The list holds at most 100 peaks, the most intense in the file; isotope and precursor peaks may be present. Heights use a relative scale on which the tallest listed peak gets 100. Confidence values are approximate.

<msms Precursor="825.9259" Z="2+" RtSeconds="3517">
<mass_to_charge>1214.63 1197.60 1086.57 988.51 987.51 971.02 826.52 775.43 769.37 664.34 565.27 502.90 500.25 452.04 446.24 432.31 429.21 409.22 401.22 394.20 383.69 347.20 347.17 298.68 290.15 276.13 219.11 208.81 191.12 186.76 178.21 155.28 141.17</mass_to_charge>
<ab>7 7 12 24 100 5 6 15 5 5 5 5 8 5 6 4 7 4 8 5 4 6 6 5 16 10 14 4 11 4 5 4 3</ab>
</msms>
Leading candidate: AFAFQVPDTLVDTAR
P(correct): 99%
Modified residues: none
Formula: C75H115N19O23
Mass error: -2.5 ppm
Bonds covered: 7 of 14
Source protein: Conserved transmembrane protein (MSMEI_4373, I7G5A6)
Location: 107-121
Protein's organism: Mycolicibacterium smegmatis
Observed mass: 1649.837 Da
Residues whose order the peaks leave open: A1-F2, P7-D8, T9-D12, T13-R15
Ions assigned:
347.20 → y3
775.43 → y7
987.51 → y9
1086.57 → y10
1214.63 → y11
219.11 → b2
290.15 → b3
565.27 → b5
664.34 → b6
1197.60 → y11-NH3
191.12 → a2
276.13 → internal FQ
347.17 → internal AFQ
446.24 → internal AFQV
988.51 → y9 isotope

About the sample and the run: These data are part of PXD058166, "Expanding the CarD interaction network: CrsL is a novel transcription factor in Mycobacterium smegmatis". The material is from Mycolicibacterium smegmatis. Recorded for this sample: material: cells; genotype: wild type (untagged); time: stationary phase (24 h); medium: Middlebrook 7H9 with 0.2% glycerol and 0.05% Tween 80; extract: anti-FLAG immunoprecipitation eluate. The proteins were cleaved with trypsin. Run on Orbitrap Fusion Lumos, fragmented with HCD.